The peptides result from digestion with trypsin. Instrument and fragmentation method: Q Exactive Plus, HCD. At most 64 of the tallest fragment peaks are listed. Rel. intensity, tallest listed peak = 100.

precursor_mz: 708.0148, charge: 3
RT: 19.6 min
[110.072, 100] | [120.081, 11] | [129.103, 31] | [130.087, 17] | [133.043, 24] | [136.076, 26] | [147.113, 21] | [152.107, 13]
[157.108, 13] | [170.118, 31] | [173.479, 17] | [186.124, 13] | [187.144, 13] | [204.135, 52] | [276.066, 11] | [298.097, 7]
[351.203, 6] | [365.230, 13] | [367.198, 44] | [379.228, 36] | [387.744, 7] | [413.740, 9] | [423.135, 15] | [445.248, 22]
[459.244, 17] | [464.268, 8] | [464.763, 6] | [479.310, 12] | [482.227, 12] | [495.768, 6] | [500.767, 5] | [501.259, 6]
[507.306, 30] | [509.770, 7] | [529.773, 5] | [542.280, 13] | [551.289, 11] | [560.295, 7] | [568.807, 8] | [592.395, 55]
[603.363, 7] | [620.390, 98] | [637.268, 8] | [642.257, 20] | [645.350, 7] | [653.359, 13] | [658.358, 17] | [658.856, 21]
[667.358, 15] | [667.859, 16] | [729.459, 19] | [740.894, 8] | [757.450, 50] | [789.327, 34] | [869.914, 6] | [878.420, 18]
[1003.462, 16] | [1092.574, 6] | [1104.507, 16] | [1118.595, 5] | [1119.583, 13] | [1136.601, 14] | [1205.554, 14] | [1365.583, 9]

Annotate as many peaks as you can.
147.11 (y1 +K) | 204.14 (y2 +G) | 367.20 (y3 +Y) | 482.23 (y4 +D) | 642.26 (y5 +C(cam)) | 789.33 (y6 +F) | 1003.46 (y7 +K(hib)) | 1104.51 (y8 +T) | 1205.55 (y9 +T) | 1365.58 (y10 +C(cam)) | 507.31 (b5) | 620.39 (b6 +L) | 757.45 (b7 +H) | 379.23 (b7++) | 459.24 (b8++ +C(cam)) | 509.77 (b9++ +T) | 1119.58 (b10 +T) | 560.30 (b10++) | 667.36 (b11++ +K(hib)) | 740.89 (b12++ +F) | 878.42 (b14++ +C(cam)D) | 129.10 (y1-H2O) | 130.09 (y1-NH3) | 186.12 (y2-H2O) | 603.36 (b6-NH3) | 500.77 (b9-H2O++) | 501.26 (b9-NH3++) | 551.29 (b10-H2O++) | 658.36 (b11-H2O++) | 869.91 (b14-NH3++) | 479.31 (a5) | 592.40 (a6) | 729.46 (a7) | 276.07 (internal-C(cam)D) | 298.10 (internal-HC(cam)) | 351.20 (internal-PPGV) | 423.14 (internal-FC(cam)D) | 637.27 (internal-K(hib)FC(cam)D) | 110.07 (imm. H) | 120.08 (imm. F) | 133.04 (imm. C(cam)) | 136.08 (imm. Y) | 658.86 (b11-H2O++ 13C) | 667.86 (b11++ 13C)

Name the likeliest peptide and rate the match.
RPPGVLHC(cam)TTK(hib)FC(cam)DYGK
Confidence: probable, 90%

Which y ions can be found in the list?
y1, y2, y3, y4, y5, y6, y7, y8, y9 and y10.

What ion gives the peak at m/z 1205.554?
The ion observed at m/z 1205.554 is y9. It represents the last 9 residues (TTKFCDYGK), charge 1+.